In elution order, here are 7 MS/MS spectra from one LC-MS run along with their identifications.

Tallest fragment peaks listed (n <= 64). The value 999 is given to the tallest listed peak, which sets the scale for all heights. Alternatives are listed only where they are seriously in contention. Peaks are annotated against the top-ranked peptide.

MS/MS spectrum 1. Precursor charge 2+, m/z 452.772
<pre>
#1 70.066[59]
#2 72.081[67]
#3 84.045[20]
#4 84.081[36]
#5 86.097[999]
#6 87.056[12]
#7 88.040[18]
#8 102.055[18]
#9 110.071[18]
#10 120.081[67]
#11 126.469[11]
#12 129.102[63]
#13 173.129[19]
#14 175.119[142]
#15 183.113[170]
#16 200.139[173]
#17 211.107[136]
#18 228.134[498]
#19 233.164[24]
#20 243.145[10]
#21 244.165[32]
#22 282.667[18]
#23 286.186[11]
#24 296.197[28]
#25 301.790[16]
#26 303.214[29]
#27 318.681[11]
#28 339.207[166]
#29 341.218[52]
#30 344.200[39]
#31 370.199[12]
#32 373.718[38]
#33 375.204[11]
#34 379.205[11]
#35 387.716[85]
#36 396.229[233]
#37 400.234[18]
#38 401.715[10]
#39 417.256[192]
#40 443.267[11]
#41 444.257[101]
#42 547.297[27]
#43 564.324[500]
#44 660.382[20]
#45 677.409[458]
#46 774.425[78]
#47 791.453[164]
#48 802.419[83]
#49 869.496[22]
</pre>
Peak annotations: 175.119 y1 | 303.214 y2 | 417.256 y3 | 564.324 y4 | 282.667 y4++ | 677.409 y5 | 339.207 y5++ | 791.453 y6 | 396.229 y6++ | 228.134 b2 | 341.218 b3 | 286.186 y2-NH3 | 400.234 y3-NH3 | 547.297 y4-NH3 | 660.382 y5-NH3 | 774.425 y6-NH3 | 387.716 y6-NH3++ | 211.107 b2-NH3 | 200.139 a2 | 444.257 parent-NH3++ | 243.145 NK internal | 375.204 NLF internal | 84.081 Imm-K-NH3 | 86.097 Imm-L/I | 87.056 Imm-N | 120.081 Imm-F
Candidates, best first: {"LNLFNKR": 0.99}
Protein's organism: Sordaria macrospora
Neutral mass: 903.529 Da
Residues whose order the peaks leave open: none

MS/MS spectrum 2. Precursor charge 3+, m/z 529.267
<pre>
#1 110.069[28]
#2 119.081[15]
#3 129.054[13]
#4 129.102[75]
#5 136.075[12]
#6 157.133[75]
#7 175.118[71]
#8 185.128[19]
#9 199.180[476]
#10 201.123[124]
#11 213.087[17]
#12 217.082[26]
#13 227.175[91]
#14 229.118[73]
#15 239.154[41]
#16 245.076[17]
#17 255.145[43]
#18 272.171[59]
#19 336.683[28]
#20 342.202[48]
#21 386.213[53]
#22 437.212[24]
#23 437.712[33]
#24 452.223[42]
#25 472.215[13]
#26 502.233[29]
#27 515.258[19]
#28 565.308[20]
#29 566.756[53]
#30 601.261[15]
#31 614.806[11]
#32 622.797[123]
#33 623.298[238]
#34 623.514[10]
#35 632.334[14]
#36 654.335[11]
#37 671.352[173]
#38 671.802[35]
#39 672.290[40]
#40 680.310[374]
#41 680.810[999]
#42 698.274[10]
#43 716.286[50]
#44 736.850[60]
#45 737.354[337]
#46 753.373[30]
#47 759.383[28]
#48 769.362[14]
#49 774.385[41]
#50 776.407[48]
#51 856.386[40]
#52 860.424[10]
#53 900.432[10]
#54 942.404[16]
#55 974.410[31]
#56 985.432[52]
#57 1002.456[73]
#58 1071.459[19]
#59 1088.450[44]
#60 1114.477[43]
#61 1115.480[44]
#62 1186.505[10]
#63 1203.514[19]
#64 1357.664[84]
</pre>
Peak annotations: 175.118 y1 | 272.171 y2 | 386.213 y3 | 515.258 y4 | 671.352 y5 | 437.212 y7++ | 1002.456 y8 | 622.797 y10++ | 680.310 y11++ | 736.850 y12++ | 227.175 b2 | 342.202 b3 | 255.145 y2-NH3 | 654.335 y5-NH3 | 769.362 y6-NH3 | 856.386 y7-NH3 | 985.432 y8-NH3 | 1114.477 y9-NH3 | 671.802 y11-NH3++ | 199.180 a2 | 1115.480 y9-NH3 13C
Candidates, best first: {"IIDIEESDRENPR": 0.99}
Protein's organism: Sordaria macrospora
Neutral mass: 1584.779 Da
Residues whose order the peaks leave open: I4-E5, S7-D8

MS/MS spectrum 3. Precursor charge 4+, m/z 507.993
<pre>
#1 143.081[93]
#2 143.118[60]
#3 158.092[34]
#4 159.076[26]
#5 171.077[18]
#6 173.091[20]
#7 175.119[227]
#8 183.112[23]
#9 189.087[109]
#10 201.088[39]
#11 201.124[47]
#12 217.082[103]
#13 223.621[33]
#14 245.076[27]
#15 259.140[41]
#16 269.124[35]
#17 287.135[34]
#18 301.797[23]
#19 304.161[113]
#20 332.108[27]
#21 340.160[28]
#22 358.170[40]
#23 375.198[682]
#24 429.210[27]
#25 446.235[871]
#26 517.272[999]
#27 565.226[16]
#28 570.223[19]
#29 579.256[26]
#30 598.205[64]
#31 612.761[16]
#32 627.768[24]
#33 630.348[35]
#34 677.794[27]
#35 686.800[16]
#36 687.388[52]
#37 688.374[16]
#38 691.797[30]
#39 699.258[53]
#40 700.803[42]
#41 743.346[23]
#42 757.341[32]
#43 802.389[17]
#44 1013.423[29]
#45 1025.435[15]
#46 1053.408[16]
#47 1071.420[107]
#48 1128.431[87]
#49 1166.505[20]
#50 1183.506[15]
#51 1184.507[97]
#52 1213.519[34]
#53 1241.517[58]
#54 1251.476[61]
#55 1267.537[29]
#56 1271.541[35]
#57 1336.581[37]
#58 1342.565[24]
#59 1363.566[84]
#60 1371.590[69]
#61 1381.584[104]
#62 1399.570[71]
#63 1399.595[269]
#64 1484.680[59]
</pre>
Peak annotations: 175.119 y1 | 304.161 y2 | 375.198 y3 | 446.235 y4 | 223.621 y4++ | 517.272 y5 | 259.140 y5++ | 217.082 b2 | 332.108 b3 | 598.205 b5 | 699.258 b6 | 1071.420 b9 | 1184.507 b10 | 1271.541 b11 | 1342.565 b12 | 1399.595 b13 | 158.092 y1-NH3 | 287.135 y2-NH3 | 358.170 y3-NH3 | 429.210 y4-NH3 | 1053.408 b9-H2O | 1166.505 b10-H2O | 1381.584 b13-H2O | 189.087 a2 | 143.081 AA internal | 159.076 SA internal | 173.091 AE-CO internal | 183.112 LS-H2O internal | 201.088 AE internal | 201.124 LS internal | 245.076 ED internal
Candidates, best first: {"SEDEHTKEDLSAGIAAAER": 0.99}
Protein's organism: Sordaria macrospora
Neutral mass: 2027.943 Da
Residues whose order the peaks leave open: S1-E2, E4-H5, K7-D9

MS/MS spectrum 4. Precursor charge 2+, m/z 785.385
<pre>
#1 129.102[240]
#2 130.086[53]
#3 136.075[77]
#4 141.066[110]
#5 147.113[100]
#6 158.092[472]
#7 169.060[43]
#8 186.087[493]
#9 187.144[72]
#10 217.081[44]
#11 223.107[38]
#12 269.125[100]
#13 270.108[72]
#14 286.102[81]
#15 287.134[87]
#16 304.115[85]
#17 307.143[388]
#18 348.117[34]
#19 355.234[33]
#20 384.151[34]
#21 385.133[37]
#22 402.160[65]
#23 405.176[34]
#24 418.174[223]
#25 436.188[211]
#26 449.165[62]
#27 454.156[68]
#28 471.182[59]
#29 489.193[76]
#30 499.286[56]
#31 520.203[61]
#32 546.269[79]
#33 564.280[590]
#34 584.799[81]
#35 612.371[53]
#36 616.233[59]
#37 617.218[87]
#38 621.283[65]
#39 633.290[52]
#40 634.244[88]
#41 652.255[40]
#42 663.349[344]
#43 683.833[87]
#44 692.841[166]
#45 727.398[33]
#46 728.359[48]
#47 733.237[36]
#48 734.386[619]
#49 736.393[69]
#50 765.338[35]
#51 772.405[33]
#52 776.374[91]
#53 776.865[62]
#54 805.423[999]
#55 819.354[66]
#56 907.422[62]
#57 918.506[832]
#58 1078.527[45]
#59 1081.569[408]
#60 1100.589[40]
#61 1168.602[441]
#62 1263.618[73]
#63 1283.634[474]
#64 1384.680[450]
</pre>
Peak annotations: 147.113 y1 | 307.143 y2 | 436.188 y3 | 564.280 y4 | 663.349 y5 | 734.386 y6 | 805.423 y7 | 918.506 y8 | 1081.569 y9 | 1168.602 y10 | 584.799 y10++ | 1283.634 y11 | 1384.680 y12 | 692.841 y12++ | 728.359 y13++ | 186.087 b2 | 287.134 b3 | 402.160 b4 | 489.193 b5 | 652.255 b6 | 765.338 b7 | 907.422 b9 | 1263.618 b12 | 129.102 y1-H2O | 130.086 y1-NH3 | 418.174 y3-H2O | 546.269 y4-H2O | 683.833 y12-H2O++ | 169.060 b2-NH3 | 269.125 b3-H2O | 270.108 b3-NH3 | 384.151 b4-H2O | 385.133 b4-NH3 | 471.182 b5-H2O | 634.244 b6-H2O | 819.354 b8-NH3 | 158.092 a2 | 776.374 parent-H2O++ | 776.865 parent-NH3++ | 217.081 TD internal | 286.102 TDS-H2O internal | 304.115 TDS internal | 355.234 LAAV internal | 136.075 Imm-Y
Candidates, best first: {"NATDSYLAAVKEC(cam)K": 0.99}
Protein's organism: Sordaria macrospora
Neutral mass: 1568.755 Da
Residues whose order the peaks leave open: none

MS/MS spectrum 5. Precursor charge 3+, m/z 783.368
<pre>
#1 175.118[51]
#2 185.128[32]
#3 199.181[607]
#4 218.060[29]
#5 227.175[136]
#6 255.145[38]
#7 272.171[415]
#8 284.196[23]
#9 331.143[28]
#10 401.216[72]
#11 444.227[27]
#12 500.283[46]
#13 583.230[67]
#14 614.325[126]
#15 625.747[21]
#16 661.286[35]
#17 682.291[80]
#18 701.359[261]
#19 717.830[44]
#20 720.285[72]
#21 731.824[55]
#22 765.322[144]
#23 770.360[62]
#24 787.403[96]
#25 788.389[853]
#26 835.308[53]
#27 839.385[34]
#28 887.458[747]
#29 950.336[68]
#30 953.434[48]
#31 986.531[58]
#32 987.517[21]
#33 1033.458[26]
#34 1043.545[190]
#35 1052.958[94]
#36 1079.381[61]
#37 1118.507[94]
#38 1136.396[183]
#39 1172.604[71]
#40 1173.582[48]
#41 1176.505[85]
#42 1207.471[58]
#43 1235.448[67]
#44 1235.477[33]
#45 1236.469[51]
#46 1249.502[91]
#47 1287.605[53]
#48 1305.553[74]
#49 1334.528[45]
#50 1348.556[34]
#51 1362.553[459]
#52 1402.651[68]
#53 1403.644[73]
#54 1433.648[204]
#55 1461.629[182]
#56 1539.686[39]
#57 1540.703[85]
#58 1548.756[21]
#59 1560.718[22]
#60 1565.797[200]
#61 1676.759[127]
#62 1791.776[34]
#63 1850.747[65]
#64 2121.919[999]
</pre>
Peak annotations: 175.118 y1 | 272.171 y2 | 401.216 y3 | 500.283 y4 | 614.325 y5 | 701.359 y6 | 788.389 y7 | 887.458 y8 | 986.531 y9 | 1043.545 y10 | 1172.604 y11 | 1287.605 y12 | 1402.651 y13 | 1539.686 y14 | 770.360 y14++ | 1676.759 y15 | 1791.776 y16 | 2121.919 y19 | 227.175 b2 | 284.196 b3 | 444.227 b4 | 1176.505 b10 | 1305.553 b11 | 1362.553 b12 | 1461.629 b13 | 1560.718 b14 | 255.145 y2-NH3 | 1052.958 y19-NH3++ | 199.181 a2 | 1433.648 a13 | 218.060 GC(cam) internal | 331.143 IGC(cam) internal | 1403.644 y13 13C
Candidates, best first: {"IIGC(cam)IDHHDDEGVVSSNVEPR": 0.99}
Protein's organism: Sordaria macrospora
Neutral mass: 2347.082 Da
Residues whose order the peaks leave open: none

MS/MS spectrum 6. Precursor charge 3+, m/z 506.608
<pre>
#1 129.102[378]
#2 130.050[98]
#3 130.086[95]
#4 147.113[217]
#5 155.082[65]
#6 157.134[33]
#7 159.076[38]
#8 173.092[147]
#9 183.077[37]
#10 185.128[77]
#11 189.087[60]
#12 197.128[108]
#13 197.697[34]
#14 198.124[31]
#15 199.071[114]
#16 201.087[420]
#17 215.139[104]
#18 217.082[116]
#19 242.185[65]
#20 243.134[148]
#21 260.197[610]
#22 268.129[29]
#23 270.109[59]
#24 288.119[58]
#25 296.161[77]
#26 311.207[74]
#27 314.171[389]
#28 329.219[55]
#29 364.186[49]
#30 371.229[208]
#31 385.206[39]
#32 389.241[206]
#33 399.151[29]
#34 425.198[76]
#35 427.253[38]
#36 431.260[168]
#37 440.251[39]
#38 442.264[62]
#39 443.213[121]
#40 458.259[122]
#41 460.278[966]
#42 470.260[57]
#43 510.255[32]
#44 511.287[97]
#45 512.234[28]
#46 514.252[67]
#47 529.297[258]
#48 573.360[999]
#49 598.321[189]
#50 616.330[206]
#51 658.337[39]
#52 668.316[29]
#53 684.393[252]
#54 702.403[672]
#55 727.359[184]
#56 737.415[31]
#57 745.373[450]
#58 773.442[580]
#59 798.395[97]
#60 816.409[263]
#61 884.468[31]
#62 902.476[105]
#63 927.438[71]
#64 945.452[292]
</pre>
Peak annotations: 147.113 y1 | 260.197 y2 | 389.241 y3 | 460.278 y4 | 573.360 y5 | 702.403 y6 | 773.442 y7 | 902.476 y8 | 329.219 b3 | 458.259 b4 | 529.297 b5 | 616.330 b6 | 745.373 b7 | 816.409 b8 | 945.452 b9 | 129.102 y1-H2O | 130.086 y1-NH3 | 242.185 y2-H2O | 371.229 y3-H2O | 442.264 y4-H2O | 684.393 y6-H2O | 884.468 y8-H2O | 198.124 b2-H2O | 311.207 b3-H2O | 440.251 b4-H2O | 511.287 b5-H2O | 598.321 b6-H2O | 727.359 b7-H2O | 364.186 b7-H2O++ | 798.395 b8-H2O | 927.438 b9-H2O | 157.134 IA-CO internal | 159.076 AS internal | 173.092 EA-CO internal | 183.077 EA-H2O internal | 185.128 IA internal | 189.087 SE-CO internal | 199.071 SE-H2O internal | 201.087 EA internal | 215.139 LE-CO internal | 217.082 SE internal | 243.134 LE internal | 270.109 EAS-H2O internal | 288.119 EAS internal | 296.161 LEA-H2O internal | 314.171 LEA internal | 385.206 AEIA internal | 427.253 IAEL internal | 443.213 EAEI internal
Candidates, best first: {"SKLEASEAEIAELK": 0.99}
Protein's organism: Sordaria macrospora
Neutral mass: 1516.802 Da
Residues whose order the peaks leave open: S1-L3

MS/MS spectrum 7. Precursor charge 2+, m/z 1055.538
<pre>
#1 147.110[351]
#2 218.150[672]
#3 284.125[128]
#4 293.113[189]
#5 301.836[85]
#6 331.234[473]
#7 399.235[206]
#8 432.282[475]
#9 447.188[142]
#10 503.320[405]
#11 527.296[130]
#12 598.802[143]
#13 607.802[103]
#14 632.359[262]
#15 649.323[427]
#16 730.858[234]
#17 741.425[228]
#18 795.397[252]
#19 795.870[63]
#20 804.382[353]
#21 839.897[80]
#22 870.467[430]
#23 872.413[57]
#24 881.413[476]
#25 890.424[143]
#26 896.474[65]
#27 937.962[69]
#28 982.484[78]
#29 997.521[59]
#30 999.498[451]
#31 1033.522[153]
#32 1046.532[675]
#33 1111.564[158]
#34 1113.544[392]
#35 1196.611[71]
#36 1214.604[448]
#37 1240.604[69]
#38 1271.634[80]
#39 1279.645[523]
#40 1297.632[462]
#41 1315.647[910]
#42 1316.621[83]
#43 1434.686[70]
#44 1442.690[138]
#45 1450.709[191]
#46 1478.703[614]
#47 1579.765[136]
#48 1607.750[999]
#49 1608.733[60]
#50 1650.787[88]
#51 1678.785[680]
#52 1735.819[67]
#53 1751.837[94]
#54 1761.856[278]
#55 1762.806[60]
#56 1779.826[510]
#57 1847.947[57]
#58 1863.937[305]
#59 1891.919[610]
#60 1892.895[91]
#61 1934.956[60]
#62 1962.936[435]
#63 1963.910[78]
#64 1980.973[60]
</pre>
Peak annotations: 218.150 y2 | 331.234 y3 | 432.282 y4 | 503.320 y5 | 632.359 y6 | 896.474 y8 | 997.521 y9 | 1111.564 y10 | 1240.604 y11 | 399.235 b3 | 527.296 b4 | 741.425 b6 | 870.467 b7 | 999.498 b8 | 1113.544 b9 | 1214.604 b10 | 607.802 b10++ | 1315.647 b11 | 1478.703 b12 | 1607.750 b13 | 804.382 b13++ | 1678.785 b14 | 839.897 b14++ | 1779.826 b15 | 890.424 b15++ | 982.484 b17++ | 598.802 b10-H2O++ | 1297.632 b11-H2O | 649.323 b11-H2O++ | 730.858 b12-H2O++ | 795.870 b13-NH3++ | 1762.806 b15-NH3 | 881.413 b15-H2O++ | 937.962 b16-H2O++ | 1450.709 a12 | 1579.765 a13 | 1650.787 a14 | 1751.837 a15 | 1046.532 parent-H2O++ | 293.113 YE internal
Candidates, best first: {"RIEQLTEENTTYEATLAK": 0.99}
Protein's organism: Sordaria macrospora
Neutral mass: 2109.061 Da
Residues whose order the peaks leave open: R1-E3, L5-T6

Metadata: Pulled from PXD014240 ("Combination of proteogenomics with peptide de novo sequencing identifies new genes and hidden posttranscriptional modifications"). The sample derives from Sordaria macrospora. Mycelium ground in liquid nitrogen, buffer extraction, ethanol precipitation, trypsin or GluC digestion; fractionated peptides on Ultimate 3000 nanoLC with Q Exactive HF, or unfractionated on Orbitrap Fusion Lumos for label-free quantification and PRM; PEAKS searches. Conditions of this sample: strain: R19027 (wild type); genotype: wild type; genome: PRJNA391581; material: mycelium; time: 7 days; medium: BMM liquid medium; method: trypsin digestion, pH 8. The protease used was trypsin.